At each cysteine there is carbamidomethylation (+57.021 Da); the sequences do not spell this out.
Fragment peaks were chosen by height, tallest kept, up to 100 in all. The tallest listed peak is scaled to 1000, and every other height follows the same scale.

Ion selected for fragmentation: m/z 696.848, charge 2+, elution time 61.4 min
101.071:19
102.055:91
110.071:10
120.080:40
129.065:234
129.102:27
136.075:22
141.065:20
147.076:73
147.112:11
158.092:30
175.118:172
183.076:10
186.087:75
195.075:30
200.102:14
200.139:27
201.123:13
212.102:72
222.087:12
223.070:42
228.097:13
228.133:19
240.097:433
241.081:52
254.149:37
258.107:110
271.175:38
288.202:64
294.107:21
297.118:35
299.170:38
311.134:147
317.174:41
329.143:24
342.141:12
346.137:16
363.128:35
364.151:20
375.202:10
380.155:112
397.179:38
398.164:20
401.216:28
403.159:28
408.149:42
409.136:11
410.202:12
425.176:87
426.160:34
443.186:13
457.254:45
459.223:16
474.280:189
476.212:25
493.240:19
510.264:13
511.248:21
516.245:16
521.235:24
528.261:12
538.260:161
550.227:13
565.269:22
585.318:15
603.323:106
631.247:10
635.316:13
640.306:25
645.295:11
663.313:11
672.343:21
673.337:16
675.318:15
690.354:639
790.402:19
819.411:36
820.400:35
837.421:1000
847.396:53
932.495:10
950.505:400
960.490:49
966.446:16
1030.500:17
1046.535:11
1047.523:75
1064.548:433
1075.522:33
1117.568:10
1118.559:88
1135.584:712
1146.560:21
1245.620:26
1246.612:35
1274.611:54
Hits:
1. EQANLFSEWLR, 99%
Elemental formula: C63H93N17O19
Intensity explained: 78%
Bond coverage: 9 of 10
Observed mass: 1391.681 Da
Assigned peaks:
101.071 → immonium Q
102.055 → a1
120.080 → immonium F
158.092 → y1-NH3
175.118 → y1
186.087 → int. AN
200.102 → int. QA
200.139 → int. NL-CO
228.133 → int. NL
240.097 → b2-H2O
241.081 → b2-NH3
258.107 → b2
271.175 → y2-NH3
288.202 → y2
299.170 → int. ANL
311.134 → b3-H2O
329.143 → b3
346.137 → int. FSE-H2O
364.151 → int. FSE
375.202 → int. NLF
403.159 → int. SEW
425.176 → b4-H2O
426.160 → b4-NH3
443.186 → b4
457.254 → y3-NH3
474.280 → y3
516.245 → int. SEWL
538.260 → b5-H2O
550.227 → int. FSEW
585.318 → y4-H2O
603.323 → y4
672.343 → y5-H2O
690.354 → y5
819.411 → y6-H2O
820.400 → y6-NH3
837.421 → y6
932.495 → y7-H2O
950.505 → y7
1046.535 → y8-H2O
1047.523 → y8-NH3
1064.548 → y8
1117.568 → y9-H2O
1118.559 → y9-NH3
1135.584 → y9
1246.612 → y10-NH3

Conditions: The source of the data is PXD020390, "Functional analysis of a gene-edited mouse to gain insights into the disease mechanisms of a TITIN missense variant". Material from Mus musculus was analysed. Conditions of this sample: material: heart. Protein digestion was performed with trypsin. Instrument | Q Exactive.